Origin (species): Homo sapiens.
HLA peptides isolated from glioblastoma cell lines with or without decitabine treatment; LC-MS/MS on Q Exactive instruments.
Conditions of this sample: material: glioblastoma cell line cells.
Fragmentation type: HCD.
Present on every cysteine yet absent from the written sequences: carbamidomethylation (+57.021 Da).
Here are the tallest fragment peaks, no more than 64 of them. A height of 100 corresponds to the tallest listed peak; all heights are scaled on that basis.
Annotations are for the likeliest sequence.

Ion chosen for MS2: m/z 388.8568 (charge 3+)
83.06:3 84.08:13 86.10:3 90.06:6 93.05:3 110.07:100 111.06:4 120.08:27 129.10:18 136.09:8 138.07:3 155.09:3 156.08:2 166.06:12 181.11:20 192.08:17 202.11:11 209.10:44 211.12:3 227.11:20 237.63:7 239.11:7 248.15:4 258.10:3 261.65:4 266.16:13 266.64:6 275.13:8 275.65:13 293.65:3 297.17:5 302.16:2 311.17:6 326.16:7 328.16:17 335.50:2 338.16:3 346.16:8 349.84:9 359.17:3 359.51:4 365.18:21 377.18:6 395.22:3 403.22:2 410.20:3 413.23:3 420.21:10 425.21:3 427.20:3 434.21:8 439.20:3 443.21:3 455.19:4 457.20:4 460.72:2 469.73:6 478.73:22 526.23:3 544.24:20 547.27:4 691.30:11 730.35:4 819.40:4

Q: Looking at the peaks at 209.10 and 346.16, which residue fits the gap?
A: A gap of 137.06 fits histidine (H), residue mass 137.06.

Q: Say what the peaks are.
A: imm(H) = 110.07, b2 = 209.10, imm(F) = 120.08, y8²⁺ = 478.73, y9³⁺ = 365.18, y2 = 227.11, a2 = 181.11, y5 = 544.24, y3 = 328.16, imm(K-NH3) = 84.08, int. HK = 266.16, y6 = 691.30, int. HH = 275.13, b3 = 346.16, int. TH = 239.11, b4²⁺ = 237.63, b5²⁺ = 311.17, y1 = 90.06, b8²⁺ = 469.73, y4 = 457.20, y9²⁺ = 547.27, y7 = 819.40, int. SETH = 455.19, int. HKF = 413.23, y5-H2O = 526.23, y7²⁺ = 410.20, int. TH-CO = 211.12, y4-H2O = 439.20, int. HHK = 403.22, b5-H2O²⁺ = 302.16, b8-H2O²⁺ = 460.72

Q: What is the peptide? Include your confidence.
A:
- AHHKFSETHA (0.99)